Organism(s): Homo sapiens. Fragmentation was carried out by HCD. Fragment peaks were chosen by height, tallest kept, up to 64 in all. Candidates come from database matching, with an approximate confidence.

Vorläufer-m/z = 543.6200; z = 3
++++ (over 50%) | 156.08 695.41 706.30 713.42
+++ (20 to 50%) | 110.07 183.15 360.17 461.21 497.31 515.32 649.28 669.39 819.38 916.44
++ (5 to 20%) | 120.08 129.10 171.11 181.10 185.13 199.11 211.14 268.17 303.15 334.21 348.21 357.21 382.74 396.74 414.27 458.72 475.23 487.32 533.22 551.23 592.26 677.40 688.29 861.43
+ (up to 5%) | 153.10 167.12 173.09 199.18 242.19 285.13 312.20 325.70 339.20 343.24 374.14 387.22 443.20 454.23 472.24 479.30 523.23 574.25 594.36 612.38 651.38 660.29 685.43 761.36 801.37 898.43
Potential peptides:
* KLTATPTPLGGMTGFH [high, 99%]
Molecular formula: C73H117N19O21S
Monoisotopic mass: 1627.8392 Da
Mass error: -0.6 ppm
Organism: Homo sapiens
Stretches of unproven order: K1-L2
What each peak is: 706.30 [y7+], 156.08 [y1+], 695.41 [b7-H2O+], 713.42 [b7+], 515.32 [b5+], 183.15 [internal PL-CO], 497.31 [b5-H2O+], 819.38 [y8+], 461.21 [y4+], 916.44 [y9+], 110.07 [immonium H], 360.17 [y3+], 649.28 [y6+], 458.72 [y9++], 303.15 [y2+], 211.14 [internal PL], 688.29 [y7-H2O+], 171.11 [internal LG], 592.26 [y5+], 268.17 [internal PLG], 396.74 [b8-H2O++], 414.27 [b4+], 348.21 [b7-H2O++], 199.11 [internal TP], 181.10 [internal TP-H2O], 487.32 [a5+], 120.08 [immonium F], 357.21 [b7++], 242.19 [b2+], 285.13 [y2-H2O+], 343.24 [b3+], 173.09 [internal TA], 685.43 [a7+], 898.43 [y9-H2O+], 443.20 [y4-H2O+], 801.37 [y8-H2O+], 387.22 [internal LTAT], 612.38 [b6+], 574.25 [y5-H2O+], 594.36 [b6-H2O+]